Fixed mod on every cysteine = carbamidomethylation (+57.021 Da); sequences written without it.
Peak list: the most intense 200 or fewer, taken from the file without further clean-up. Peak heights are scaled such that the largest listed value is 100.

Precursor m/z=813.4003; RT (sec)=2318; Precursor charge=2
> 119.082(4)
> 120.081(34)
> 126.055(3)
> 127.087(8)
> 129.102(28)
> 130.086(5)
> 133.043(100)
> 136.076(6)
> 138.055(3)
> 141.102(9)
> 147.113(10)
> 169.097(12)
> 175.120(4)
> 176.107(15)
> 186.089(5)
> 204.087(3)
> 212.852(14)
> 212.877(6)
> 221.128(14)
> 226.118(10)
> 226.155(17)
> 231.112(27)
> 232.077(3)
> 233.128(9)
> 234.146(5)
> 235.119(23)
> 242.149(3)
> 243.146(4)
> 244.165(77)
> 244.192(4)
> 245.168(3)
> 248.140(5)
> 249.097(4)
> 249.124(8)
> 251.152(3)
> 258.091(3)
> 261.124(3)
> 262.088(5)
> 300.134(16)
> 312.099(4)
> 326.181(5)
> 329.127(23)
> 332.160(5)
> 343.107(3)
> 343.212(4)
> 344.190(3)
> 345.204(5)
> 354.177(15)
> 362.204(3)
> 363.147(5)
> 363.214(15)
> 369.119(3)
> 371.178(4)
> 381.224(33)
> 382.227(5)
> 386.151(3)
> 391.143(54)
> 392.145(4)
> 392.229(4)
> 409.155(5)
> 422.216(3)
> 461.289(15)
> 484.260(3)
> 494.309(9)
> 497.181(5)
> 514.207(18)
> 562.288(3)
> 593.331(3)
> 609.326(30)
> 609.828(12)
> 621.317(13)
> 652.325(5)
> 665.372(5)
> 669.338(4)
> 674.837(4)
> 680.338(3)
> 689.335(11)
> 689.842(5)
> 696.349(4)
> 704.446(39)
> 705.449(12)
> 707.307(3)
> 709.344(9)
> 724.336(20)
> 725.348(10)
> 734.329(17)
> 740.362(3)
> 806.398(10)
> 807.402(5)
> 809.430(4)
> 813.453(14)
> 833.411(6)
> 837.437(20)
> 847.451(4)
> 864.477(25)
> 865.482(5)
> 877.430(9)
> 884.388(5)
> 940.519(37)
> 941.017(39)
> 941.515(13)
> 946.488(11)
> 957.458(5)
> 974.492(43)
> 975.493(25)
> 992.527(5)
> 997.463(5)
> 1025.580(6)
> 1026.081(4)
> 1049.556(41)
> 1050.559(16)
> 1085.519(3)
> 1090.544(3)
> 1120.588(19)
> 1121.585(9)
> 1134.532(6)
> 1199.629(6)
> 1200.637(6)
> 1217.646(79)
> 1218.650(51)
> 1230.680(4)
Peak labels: 133.04 = immonium C(cam); 1217.65 = y11; 244.17 = y2; 391.14 = b3-H2O; 1218.65 = y11 isotope; 1049.56 = y9; 704.45 = y6; 120.08 = immonium F; 381.22 = y3; 609.33 = y11++; 129.10 = y1-H2O; 231.11 = b2-H2O; 864.48 = y7; 329.13 = CPA internal; 235.12 = HP internal; 1120.59 = y10; 514.21 = PAGQC internal; 226.16 = y2-H2O; 1050.56 = y9 isotope; 461.29 = PIIH internal; 354.18 = PAGQ internal; 363.21 = y3-H2O; 221.13 = a2; 609.83 = y11++ isotope; 169.10 = PA internal; 705.45 = y6 isotope; 689.34 = y12++; 147.11 = y1; 226.12 = PAG internal; 494.31 = y4; 1121.59 = y10 isotope; 141.10 = PA-CO internal; 249.12 = b2; 409.16 = b3; 262.09 = TC internal; 130.09 = y1-NH3; 992.53 = y8; 186.09 = GQ internal; 865.48 = y7 isotope; 382.23 = y3 isotope; 689.84 = y12++ isotope; 371.18 = CPI internal; 392.15 = b3-H2O isotope; 847.45 = y7-NH3; 386.15 = QCP internal; 258.09 = CP internal; 245.17 = y2 isotope; 251.15 = IH internal; 484.26 = CPII internal
Matches:
1. FTCPAGQCPIIHPK - 99%
Molecular formula: C72H112N20O19S2
Theoretical neutral mass: 1624.7854 Da
Mass error: +0.4 ppm
Share of listed intensity explained: 63%
Bond coverage: 11 of 13
Residues the ladder does not order: F1-T2, P9-I10

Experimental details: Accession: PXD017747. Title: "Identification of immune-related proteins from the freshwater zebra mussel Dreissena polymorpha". In terms of species, the sample is from Dreissena polymorpha. Digestion was done with trypsin. For these measurements the instrument was Q Exactive HF.